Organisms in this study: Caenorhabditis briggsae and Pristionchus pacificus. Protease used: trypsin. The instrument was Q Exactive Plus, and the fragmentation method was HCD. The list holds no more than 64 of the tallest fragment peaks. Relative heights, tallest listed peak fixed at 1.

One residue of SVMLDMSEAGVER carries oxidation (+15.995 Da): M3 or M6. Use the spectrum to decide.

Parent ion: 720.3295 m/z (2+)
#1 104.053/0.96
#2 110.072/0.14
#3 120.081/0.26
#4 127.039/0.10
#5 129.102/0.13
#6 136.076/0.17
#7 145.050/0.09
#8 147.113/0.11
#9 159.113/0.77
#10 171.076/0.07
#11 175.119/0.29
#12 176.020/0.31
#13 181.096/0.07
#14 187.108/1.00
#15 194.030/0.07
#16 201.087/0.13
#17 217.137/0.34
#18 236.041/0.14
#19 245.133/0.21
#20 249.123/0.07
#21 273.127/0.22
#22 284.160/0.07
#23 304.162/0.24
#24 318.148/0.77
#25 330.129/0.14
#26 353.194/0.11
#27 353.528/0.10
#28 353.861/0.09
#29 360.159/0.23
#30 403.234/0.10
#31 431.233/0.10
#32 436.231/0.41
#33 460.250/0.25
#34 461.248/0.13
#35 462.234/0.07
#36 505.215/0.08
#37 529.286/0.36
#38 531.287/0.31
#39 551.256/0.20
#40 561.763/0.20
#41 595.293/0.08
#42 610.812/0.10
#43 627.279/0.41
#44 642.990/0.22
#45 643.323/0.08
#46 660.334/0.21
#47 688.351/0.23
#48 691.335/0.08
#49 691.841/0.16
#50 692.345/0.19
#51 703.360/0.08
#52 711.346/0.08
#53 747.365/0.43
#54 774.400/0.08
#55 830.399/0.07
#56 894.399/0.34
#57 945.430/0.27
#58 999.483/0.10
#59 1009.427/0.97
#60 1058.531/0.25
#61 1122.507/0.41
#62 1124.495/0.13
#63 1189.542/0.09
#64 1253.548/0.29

The site of modification is M6; the peptide is SVMLDM(+15.99)SEAGVER. b3 at 318.148, y9 at 1009.427 and y10 at 1122.507 can be matched with the modification on M6, but not with it on M3.

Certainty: 99%
Fragment ions: immonium M 104.053; a2 159.113; y1 175.119; b2 187.108; int. EA 201.087; int. ML-CO 217.137; int. ML 245.133; y2 304.162; b3 318.148; int. MLD 360.159; y3 403.234; b4 431.233; y4 460.250; y9++ 505.215; y5 531.287; y10++ 561.763; y11++ 627.279; y6 660.334; y7 747.365; y8-CH4SO 830.399; y8 894.399; y9-CH4SO 945.430; y9 1009.427; y10 1122.507; y11 1253.548